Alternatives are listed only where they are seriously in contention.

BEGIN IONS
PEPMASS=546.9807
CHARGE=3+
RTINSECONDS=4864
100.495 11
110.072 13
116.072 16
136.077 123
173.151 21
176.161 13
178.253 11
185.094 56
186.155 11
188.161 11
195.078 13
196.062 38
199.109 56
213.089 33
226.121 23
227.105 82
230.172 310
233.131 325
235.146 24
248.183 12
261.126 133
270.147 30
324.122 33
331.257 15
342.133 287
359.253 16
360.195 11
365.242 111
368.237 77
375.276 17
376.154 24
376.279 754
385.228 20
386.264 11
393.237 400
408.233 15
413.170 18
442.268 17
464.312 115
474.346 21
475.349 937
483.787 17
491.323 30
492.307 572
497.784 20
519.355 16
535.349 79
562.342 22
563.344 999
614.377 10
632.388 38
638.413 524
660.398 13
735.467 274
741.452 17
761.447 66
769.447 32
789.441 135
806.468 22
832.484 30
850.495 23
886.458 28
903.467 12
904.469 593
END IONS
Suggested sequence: (tmt)-YVAPEDPYVK(tmt), probability 99%
Chemical formula: C72[13C]8H121N13[15N]2O21
Intensity explained: 92%
Organism: Desulfitobacterium hafniense
Labelled peaks: 136.077 [immonium Y] | 185.094 [internal-DP-CO] | 199.109 [internal-PE-CO] | 213.089 [internal-DP] | 227.105 [internal-PE] | 230.172 [cleaved tag] | 233.131 [internal-PY-CO] | 261.126 [internal-PY] | 324.122 [internal-PED-H2O] | 342.133 [internal-PED] | 359.253 [y1-NH3] | 360.195 [internal-PYV] | 365.242 [a1] | 368.237 [y4²⁺] | 376.154 [internal-DPY] | 376.279 [y1] | 393.237 [b1] | 413.170 [internal-APED] | 464.312 [a2] | 475.349 [y2] | 492.307 [b2] | 535.349 [a3] | 563.344 [b3] | 638.413 [y3] | 660.398 [b4] | 735.467 [y4] | 761.447 [a5] | 789.441 [b5] | 832.484 [y5-H2O] | 850.495 [y5] | 886.458 [b6-H2O] | 904.469 [b6]

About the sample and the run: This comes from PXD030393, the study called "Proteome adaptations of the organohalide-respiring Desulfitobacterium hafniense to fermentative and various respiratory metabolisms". Species: Desulfitobacterium hafniense DCB-2. Experimental condition: strain: DCB-2; material: cells; extract: OFF-Gel peptide fraction; fraction: 02. Peptides were produced with trypsin as the protease. The measurements used Orbitrap Fusion Lumos as the mass spectrometer and HCD for fragmentation.